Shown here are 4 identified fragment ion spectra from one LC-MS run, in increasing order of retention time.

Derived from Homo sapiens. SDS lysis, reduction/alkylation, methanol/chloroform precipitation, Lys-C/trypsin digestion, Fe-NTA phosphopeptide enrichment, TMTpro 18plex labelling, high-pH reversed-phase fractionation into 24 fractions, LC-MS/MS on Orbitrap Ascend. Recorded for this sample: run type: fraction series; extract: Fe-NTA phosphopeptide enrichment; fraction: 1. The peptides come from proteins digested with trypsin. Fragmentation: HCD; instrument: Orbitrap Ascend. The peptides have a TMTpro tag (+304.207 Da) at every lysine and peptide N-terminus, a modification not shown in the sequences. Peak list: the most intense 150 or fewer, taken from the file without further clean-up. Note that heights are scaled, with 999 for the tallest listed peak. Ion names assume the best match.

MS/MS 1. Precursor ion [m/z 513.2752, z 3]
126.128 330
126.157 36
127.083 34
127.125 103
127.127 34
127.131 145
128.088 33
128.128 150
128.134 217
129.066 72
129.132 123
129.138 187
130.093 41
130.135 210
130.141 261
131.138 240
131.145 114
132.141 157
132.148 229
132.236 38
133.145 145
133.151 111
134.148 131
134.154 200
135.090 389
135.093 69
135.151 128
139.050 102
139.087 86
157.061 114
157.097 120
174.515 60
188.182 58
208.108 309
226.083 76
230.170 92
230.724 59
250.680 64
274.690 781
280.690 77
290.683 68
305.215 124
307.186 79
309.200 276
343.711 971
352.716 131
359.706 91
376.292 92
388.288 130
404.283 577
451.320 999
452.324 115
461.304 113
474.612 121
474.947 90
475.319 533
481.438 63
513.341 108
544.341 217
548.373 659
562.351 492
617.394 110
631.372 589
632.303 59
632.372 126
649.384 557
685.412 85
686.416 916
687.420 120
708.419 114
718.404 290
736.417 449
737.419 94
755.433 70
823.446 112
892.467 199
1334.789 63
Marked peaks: 451.320 -> y1, 548.373 -> y2, 274.690 -> y2²⁺, 404.283 -> b1, 475.319 -> b2, 562.351 -> b3, 649.384 -> b4, 736.417 -> b5, 823.446 -> b6, 617.394 -> y3-H3PO4, 309.200 -> y3-H3PO4²⁺, 352.716 -> y4-H3PO4²⁺, 544.341 -> b3-H2O, 631.372 -> b4-H2O, 718.404 -> b5-H2O, 892.467 -> b7-H3PO4, 376.292 -> a1, 708.419 -> a5, 305.215 -> tag ion, 126.128 -> reporter, 127.125 -> reporter, 127.127 -> reporter, 127.131 -> reporter, 128.128 -> reporter, 128.134 -> reporter, 129.132 -> reporter, 129.138 -> reporter, 130.135 -> reporter, 130.141 -> reporter, 131.138 -> reporter, 131.145 -> reporter, 132.141 -> reporter, 132.148 -> reporter, 133.145 -> reporter, 133.151 -> reporter, 134.148 -> reporter, 134.154 -> reporter, 135.151 -> reporter, 452.324 -> y1 13C, 632.372 -> b4-H2O 13C, 737.419 -> b5 13C
Interpretation: VASSSSS(ph)PK 0.99
PTMs: phosphorylation on S7
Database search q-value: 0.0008
Taxon: Homo sapiens
Measured neutral mass: 1536.804 Da

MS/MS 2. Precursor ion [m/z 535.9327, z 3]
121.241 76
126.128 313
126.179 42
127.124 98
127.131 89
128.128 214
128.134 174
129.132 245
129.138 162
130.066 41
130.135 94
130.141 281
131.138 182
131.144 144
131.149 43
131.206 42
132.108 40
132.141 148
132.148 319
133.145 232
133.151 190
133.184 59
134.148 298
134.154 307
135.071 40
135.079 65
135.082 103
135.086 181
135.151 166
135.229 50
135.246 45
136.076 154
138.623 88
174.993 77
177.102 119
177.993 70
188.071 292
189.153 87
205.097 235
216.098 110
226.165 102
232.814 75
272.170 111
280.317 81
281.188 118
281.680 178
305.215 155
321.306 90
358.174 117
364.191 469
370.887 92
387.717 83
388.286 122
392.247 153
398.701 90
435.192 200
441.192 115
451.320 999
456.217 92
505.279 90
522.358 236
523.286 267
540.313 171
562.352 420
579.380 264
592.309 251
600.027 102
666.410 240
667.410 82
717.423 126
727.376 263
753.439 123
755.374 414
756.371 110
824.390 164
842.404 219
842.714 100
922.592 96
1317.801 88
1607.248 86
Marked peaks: 451.320 -> y1, 226.165 -> y1²⁺, 579.380 -> y2, 666.410 -> y3, 753.439 -> y4, 392.247 -> b1, 523.286 -> b2, 562.352 -> y2-NH3, 281.680 -> y2-NH3²⁺, 505.279 -> b2-H2O, 592.309 -> b3-H3PO4, 755.374 -> b4-H3PO4, 842.404 -> b5-H3PO4, 216.098 -> internal SQ, 136.076 -> immonium Y, 305.215 -> tag ion, 126.128 -> reporter, 127.124 -> reporter, 127.131 -> reporter, 128.128 -> reporter, 128.134 -> reporter, 129.132 -> reporter, 129.138 -> reporter, 130.135 -> reporter, 130.141 -> reporter, 131.138 -> reporter, 131.144 -> reporter, 131.149 -> reporter, 132.141 -> reporter, 132.148 -> reporter, 133.145 -> reporter, 133.151 -> reporter, 134.148 -> reporter, 134.154 -> reporter, 135.151 -> reporter, 667.410 -> y3 13C, 756.371 -> b4-H3PO4 13C
Interpretation: SMS(ph)YSSQK 0.98
PTMs: phosphorylation on S3
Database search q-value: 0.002
Taxon: Homo sapiens
Measured neutral mass: 1604.776 Da

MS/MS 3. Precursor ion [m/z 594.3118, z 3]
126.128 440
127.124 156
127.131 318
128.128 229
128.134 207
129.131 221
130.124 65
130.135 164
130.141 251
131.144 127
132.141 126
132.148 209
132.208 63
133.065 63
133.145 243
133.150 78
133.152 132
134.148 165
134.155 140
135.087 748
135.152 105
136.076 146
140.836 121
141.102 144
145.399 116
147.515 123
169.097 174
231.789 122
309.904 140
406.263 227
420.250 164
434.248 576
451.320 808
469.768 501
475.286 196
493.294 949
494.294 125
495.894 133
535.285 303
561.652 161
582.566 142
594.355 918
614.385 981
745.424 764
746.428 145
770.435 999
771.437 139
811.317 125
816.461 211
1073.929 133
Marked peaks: 451.320 -> y1, 614.385 -> y2, 745.424 -> y3, 816.461 -> y4, 406.263 -> b1, 493.294 -> b2, 475.286 -> b2-H2O, 770.435 -> b5-H3PO4, 561.652 -> p-H3PO4³⁺, 141.102 -> internal PA-CO, 169.097 -> internal PA, 136.076 -> immonium Y, 126.128 -> reporter, 127.124 -> reporter, 127.131 -> reporter, 128.128 -> reporter, 128.134 -> reporter, 129.131 -> reporter, 130.135 -> reporter, 130.141 -> reporter, 131.144 -> reporter, 132.141 -> reporter, 132.148 -> reporter, 133.145 -> reporter, 133.150 -> reporter, 133.152 -> reporter, 134.148 -> reporter, 134.155 -> reporter, 135.152 -> reporter, 494.294 -> b2 13C, 746.428 -> y3 13C, 771.437 -> b5-H3PO4 13C
Interpretation: TSPPT(ph)PAMYK 0.98
PTMs: phosphorylation on T5
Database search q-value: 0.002
Taxon: Homo sapiens
Measured neutral mass: 1779.914 Da

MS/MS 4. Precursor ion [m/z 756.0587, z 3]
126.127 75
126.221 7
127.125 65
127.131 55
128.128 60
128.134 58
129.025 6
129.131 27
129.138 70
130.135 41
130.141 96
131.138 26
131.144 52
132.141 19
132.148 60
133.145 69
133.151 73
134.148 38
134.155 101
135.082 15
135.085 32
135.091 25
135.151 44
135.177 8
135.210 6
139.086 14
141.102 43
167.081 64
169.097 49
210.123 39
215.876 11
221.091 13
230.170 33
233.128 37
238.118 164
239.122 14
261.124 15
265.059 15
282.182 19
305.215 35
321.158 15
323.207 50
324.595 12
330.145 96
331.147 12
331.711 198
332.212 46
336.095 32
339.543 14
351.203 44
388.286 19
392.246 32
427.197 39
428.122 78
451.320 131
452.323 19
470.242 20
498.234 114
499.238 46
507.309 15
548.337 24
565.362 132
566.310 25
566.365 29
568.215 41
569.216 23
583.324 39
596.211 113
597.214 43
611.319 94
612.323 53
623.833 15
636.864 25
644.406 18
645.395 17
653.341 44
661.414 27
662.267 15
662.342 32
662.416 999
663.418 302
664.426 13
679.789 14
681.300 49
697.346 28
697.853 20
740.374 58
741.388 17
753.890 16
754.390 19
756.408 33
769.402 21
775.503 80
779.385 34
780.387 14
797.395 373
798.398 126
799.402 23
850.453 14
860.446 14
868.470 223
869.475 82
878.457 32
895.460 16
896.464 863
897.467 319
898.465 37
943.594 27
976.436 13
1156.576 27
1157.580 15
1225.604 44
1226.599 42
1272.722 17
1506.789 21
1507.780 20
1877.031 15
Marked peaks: 451.320 -> y1, 565.362 -> y2, 662.416 -> y3, 331.711 -> y3²⁺, 775.503 -> y4, 943.594 -> y6, 392.246 -> b1, 566.310 -> b3, 653.341 -> b4, 740.374 -> b5, 797.395 -> b6, 896.464 -> b7, 1156.576 -> b9, 548.337 -> y2-NH3, 644.406 -> y3-H2O, 645.395 -> y3-NH3, 1272.722 -> y9-H3PO4, 636.864 -> y9-H3PO4²⁺, 779.385 -> b6-H2O, 878.457 -> b7-H2O, 1225.604 -> b10-H3PO4, 769.402 -> a6, 868.470 -> a7, 141.102 -> internal PA-CO, 169.097 -> internal PA, 233.128 -> internal PY-CO, 261.124 -> internal PY, 265.059 -> internal S(ph)P, 282.182 -> internal PAI, 336.095 -> internal S(ph)PA, 428.122 -> internal PYS(ph), 596.211 -> internal PYS(ph)PA, 305.215 -> tag ion, 126.127 -> reporter, 127.125 -> reporter, 127.131 -> reporter, 128.128 -> reporter, 128.134 -> reporter, 129.131 -> reporter, 129.138 -> reporter, 130.135 -> reporter, 130.141 -> reporter, 131.138 -> reporter, 131.144 -> reporter, 132.141 -> reporter, 132.148 -> reporter, 133.145 -> reporter, 133.151 -> reporter, 134.148 -> reporter, 134.155 -> reporter, 135.151 -> reporter, 332.212 -> y3²⁺ 13C, 452.323 -> y1 13C, 566.365 -> y2 13C, 597.214 -> internal PYS(ph)PA 13C, 663.418 -> y3 13C, 664.426 -> y3 13C2, 780.387 -> b6-H2O 13C, 798.398 -> b6 13C, 799.402 -> b6 13C2, 869.475 -> a7 13C, 897.467 -> b7 13C, 898.465 -> b7 13C2, 1157.580 -> b9 13C, 1226.599 -> b10-H3PO4 13C
Interpretation: SSSSSGVPYS(ph)PAIPNK 0.99
PTMs: phosphorylation on S10
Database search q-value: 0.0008
Taxon: Homo sapiens
Measured neutral mass: 2265.154 Da